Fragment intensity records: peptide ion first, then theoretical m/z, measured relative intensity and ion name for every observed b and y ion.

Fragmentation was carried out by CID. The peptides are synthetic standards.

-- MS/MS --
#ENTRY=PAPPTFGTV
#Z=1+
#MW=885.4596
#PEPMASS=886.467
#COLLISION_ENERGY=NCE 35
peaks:
  611.319 [4] <b6>
  621.324 [2] <y6>
  668.340 [2] <b7>
  718.377 [100] <y7>
  769.388 [5] <b8>

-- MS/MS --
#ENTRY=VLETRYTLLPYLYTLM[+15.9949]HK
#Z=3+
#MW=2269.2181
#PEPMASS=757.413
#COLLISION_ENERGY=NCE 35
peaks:
  284.172 [2] <y2>
  404.705 [3] <y6^2>
  431.207 [8] <y3>
  432.235 [4] <b7^2>
  461.247 [6] <y7^2>
  488.777 [9] <b8^2>
  542.778 [1] <y8^2>
  544.291 [11] <y4>
  545.319 [11] <b9^2>
  591.305 [96] <y9^2>
  593.845 [10] <b10^2>
  599.351 [3] <b5>
  645.339 [22] <y5>
  647.847 [8] <y10^2>
  675.377 [13] <b11^2>
  704.389 [4] <y11^2>
  731.919 [10] <b12^2>
  808.402 [44] <y6>
  813.451 [4] <b13^2>
  863.462 [7] <b7>
  914.495 [1] <y14^2>
  921.486 [20] <y7>
  965.019 [3] <y15^2>
  976.546 [30] <b8>
  994.034 [3] <b16^2>
  1029.540 [10] <y16^2>
  1062.564 [7] <b17^2>
  1084.550 [10] <y8>
  1086.082 [9] <y17^2>
  1089.630 [100] <b9>
  1181.602 [38] <y9>
  1349.746 [6] <b11>
  1462.830 [2] <b12>

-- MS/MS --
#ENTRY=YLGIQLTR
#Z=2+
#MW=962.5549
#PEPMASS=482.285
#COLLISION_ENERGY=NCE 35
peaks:
  175.119 [1] <y1>
  276.167 [4] <y2>
  277.155 [27] <b2>
  334.176 [6] <b3>
  389.251 [5] <y3>
  400.753 [2] <y7^2>
  447.260 [9] <b4>
  517.309 [24] <y4>
  575.319 [3] <b5>
  630.393 [4] <y5>
  687.415 [100] <y6>
  688.403 [23] <b6>
  789.451 [1] <b7>
  800.499 [3] <y7>